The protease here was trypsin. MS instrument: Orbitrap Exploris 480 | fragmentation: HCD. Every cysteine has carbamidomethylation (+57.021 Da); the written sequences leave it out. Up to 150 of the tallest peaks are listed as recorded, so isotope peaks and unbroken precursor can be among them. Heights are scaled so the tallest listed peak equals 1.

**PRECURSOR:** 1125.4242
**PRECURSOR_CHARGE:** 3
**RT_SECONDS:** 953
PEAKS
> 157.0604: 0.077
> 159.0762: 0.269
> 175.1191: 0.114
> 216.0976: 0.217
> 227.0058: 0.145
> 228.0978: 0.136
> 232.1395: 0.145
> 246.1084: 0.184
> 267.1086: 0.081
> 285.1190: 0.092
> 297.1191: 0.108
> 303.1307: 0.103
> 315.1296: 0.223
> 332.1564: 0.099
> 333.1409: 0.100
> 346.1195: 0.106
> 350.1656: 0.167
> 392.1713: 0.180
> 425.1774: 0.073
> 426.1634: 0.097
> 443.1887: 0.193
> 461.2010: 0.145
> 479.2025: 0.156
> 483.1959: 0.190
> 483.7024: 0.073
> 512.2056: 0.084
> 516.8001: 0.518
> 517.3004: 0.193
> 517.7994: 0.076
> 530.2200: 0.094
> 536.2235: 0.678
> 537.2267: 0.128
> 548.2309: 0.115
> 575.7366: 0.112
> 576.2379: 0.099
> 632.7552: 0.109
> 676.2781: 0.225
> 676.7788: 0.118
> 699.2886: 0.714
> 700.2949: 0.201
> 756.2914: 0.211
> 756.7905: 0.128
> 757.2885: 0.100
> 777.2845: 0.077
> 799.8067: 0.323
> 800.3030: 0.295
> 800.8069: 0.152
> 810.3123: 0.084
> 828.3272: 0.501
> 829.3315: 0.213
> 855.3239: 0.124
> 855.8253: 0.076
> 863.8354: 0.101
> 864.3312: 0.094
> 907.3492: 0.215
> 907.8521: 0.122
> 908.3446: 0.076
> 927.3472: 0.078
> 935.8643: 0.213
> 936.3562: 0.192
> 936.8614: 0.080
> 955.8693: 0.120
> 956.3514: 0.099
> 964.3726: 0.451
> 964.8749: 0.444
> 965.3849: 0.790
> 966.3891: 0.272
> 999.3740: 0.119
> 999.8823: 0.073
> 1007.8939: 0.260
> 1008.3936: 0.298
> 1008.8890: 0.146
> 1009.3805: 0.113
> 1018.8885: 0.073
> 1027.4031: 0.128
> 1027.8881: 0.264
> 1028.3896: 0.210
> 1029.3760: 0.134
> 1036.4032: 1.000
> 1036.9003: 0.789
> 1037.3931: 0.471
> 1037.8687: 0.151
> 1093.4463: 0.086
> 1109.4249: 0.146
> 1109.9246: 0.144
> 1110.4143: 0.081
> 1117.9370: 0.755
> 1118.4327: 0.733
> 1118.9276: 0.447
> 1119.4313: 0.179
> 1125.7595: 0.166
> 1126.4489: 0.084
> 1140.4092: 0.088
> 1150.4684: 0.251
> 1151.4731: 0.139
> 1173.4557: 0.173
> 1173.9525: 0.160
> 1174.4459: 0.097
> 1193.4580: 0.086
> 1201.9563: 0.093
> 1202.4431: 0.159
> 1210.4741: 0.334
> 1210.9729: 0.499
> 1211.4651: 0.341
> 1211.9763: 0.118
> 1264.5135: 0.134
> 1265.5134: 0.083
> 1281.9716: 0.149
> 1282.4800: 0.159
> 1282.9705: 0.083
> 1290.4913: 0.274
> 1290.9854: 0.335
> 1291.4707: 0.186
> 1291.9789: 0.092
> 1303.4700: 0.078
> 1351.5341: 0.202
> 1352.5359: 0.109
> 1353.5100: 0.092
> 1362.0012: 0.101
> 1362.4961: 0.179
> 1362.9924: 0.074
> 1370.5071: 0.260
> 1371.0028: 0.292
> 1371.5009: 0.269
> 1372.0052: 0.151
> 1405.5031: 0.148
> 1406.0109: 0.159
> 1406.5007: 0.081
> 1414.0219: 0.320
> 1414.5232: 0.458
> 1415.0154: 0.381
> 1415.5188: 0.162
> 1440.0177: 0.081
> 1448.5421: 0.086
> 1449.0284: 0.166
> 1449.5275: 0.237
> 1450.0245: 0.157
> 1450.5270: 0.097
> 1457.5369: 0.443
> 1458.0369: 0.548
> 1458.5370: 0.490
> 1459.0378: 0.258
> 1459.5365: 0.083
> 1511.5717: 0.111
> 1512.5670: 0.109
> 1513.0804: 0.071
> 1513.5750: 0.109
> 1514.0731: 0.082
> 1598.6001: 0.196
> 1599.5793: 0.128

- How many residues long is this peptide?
  A total of 32 residues.

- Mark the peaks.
  175.1191 [y1 +R], 232.1395 [y2 +G], 392.1713 [y3 +C], 479.2025 [y4 +S], 536.2235 [y5 +G], 699.2886 [y6 +Y], 828.3272 [y7 +E], 965.3849 [y8 +H], 483.1959 [y8++], 1093.4463 [y9 +Q], 1150.4684 [y10 +G], 575.7366 [y10++], 1264.5135 [y11 +N], 632.7552 [y11++], 1351.5341 [y12 +S], 676.2781 [y12++], 1511.5717 [y13 +C], 756.2914 [y13++], 1598.6001 [y14 +S], 799.8067 [y14++], 863.8354 [y15++ +Q], 907.3492 [y16++ +S], 935.8643 [y17++ +G], 964.3726 [y18++ +G], 1007.8939 [y19++ +S], 1036.4032 [y20++ +G], 1117.9370 [y21++ +Y], 1210.4741 [y23++ +GQ], 1290.4913 [y24++ +C], 1370.5071 [y25++ +C], 1414.0219 [y26++ +S], 1457.5369 [y27++ +S], 159.0762 [b2 +TG], 246.1084 [b3 +S], 333.1409 [b4 +S], 461.2010 [b5 +Q], 548.2309 [b6 +S], 1140.4092 [b11], 1303.4700 [b12 +Y], 1448.5421 [b28++], 810.3123 [y7-H2O], 855.3239 [y15-NH3++], 927.3472 [y17-NH3++], 955.8693 [y18-NH3++], 999.3740 [y19-NH3++], 1027.4031 [y20-H2O++], 1027.8881 [y20-NH3++], 1109.4249 [y21-NH3++], 1173.4557 [y22-NH3++], 1201.9563 [y23-NH3++], 1281.9716 [y24-NH3++], 1362.0012 [y25-NH3++], 1405.5031 [y26-NH3++], 1599.5793 [y30-H2O++], 228.0978 [b3-H2O], 315.1296 [b4-H2O], 443.1887 [b5-H2O], 530.2200 [b6-H2O], 777.2845 [b8-H2O], 1440.0177 [b28-NH3++], 216.0976 [SQ internal], 267.1086 [HE internal], 285.1190 [SSQ-H2O internal], 303.1307 [SSQ internal], 346.1195 [CGQ internal], 483.7024 [y8++ isotope], 537.2267 [y5 isotope], 576.2379 [y10++ isotope], 676.7788 [y12++ isotope], 700.2949 [y6 isotope], 756.7905 [y13++ isotope], 757.2885 [y13++ 2nd isotope], 800.3030 [y14++ isotope], 800.8069 [y14++ 2nd isotope], 829.3315 [y7 isotope], 855.8253 [y15-NH3++ isotope], 864.3312 [y15++ isotope], 907.8521 [y16++ isotope], 964.8749 [y18++ isotope], 966.3891 [y8 isotope], 999.8823 [y19-NH3++ isotope], 1008.3936 [y19++ isotope], 1008.8890 [y19++ 2nd isotope], 1028.3896 [y20-NH3++ isotope], 1036.9003 [y20++ isotope], 1037.3931 [y20++ 2nd isotope], 1109.9246 [y21-NH3++ isotope], 1118.4327 [y21++ isotope], 1118.9276 [y21++ 2nd isotope], 1119.4313 [y21++ 3rd isotope], 1151.4731 [y10 isotope], 1173.9525 [y22-NH3++ isotope], 1174.4459 [y22-NH3++ 2nd isotope], 1210.9729 [y23++ isotope], 1211.4651 [y23++ 2nd isotope], 1211.9763 [y23++ 3rd isotope], 1265.5134 [y11 isotope], 1282.4800 [y24-NH3++ isotope], 1282.9705 [y24-NH3++ 2nd isotope], 1290.9854 [y24++ isotope], 1352.5359 [y12 isotope], 1362.4961 [y25-NH3++ isotope], 1362.9924 [y25-NH3++ 2nd isotope], 1371.0028 [y25++ isotope], 1371.5009 [y25++ 2nd isotope], 1372.0052 [y25++ 3rd isotope], 1406.0109 [y26-NH3++ isotope], 1406.5007 [y26-NH3++ 2nd isotope], 1414.5232 [y26++ isotope], 1415.0154 [y26++ 2nd isotope], 1415.5188 [y26++ 3rd isotope], 1458.0369 [y27++ isotope], 1458.5370 [y27++ 2nd isotope], 1459.0378 [y27++ 3rd isotope], 1512.5670 [y13 isotope], 1513.5750 [y13 2nd isotope]

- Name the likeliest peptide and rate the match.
    TGSSQSSCCGQYGSGGSQSCSNGQHEYGSCGR 99%

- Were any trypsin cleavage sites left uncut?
  No missed cleavages.